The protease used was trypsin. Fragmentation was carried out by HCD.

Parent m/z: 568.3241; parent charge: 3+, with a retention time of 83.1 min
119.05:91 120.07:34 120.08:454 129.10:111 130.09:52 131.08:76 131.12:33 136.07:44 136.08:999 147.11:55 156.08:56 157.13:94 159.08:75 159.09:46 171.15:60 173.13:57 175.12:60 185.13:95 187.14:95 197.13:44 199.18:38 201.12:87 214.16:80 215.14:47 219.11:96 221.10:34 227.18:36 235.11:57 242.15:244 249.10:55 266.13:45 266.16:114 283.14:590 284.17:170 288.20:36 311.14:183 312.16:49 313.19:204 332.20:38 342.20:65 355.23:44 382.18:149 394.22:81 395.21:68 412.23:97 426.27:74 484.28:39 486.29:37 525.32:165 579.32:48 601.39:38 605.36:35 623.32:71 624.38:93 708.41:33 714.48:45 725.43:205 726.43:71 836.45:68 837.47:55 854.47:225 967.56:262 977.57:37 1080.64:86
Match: YFALQILETVIQHK
Match confidence: secure
Lower-ranked matches: none
Calculated mass: 1701.9454 Da | Precursor mass error: +3.0 ppm | Share of listed intensity explained: 79% | Observed mass: 1701.950 Da | Stretches of unproven order: Y1-F2, L4-Q5
Ion assignments: 120.08 is imm F, 129.10 is y1-H2O, 130.09 is y1-NH3, 136.08 is imm Y, 147.11 is y1, 157.13 is int AL-CO, 173.13 is int TV-CO, 185.13 is int AL, 199.18 is int IL-CO, 201.12 is int TV, 214.16 is int LQ-CO, 219.11 is int FA, 227.18 is int IL, 242.15 is int LQ, 266.13 is int QH, 266.16 is y2-H2O, 283.14 is a2, 284.17 is y2, 311.14 is b2, 313.19 is int ALQ, 332.20 is int FAL, 355.23 is int LQI, 382.18 is b3, 394.22 is y3-H2O, 395.21 is y3-NH3, 412.23 is y3, 426.27 is int ALQI, 484.28 is y8²⁺, 525.32 is y4, 623.32 is b5, 624.38 is y5, 708.41 is y6-NH3, 725.43 is y6, 854.47 is y7, 967.56 is y8, 1080.64 is y9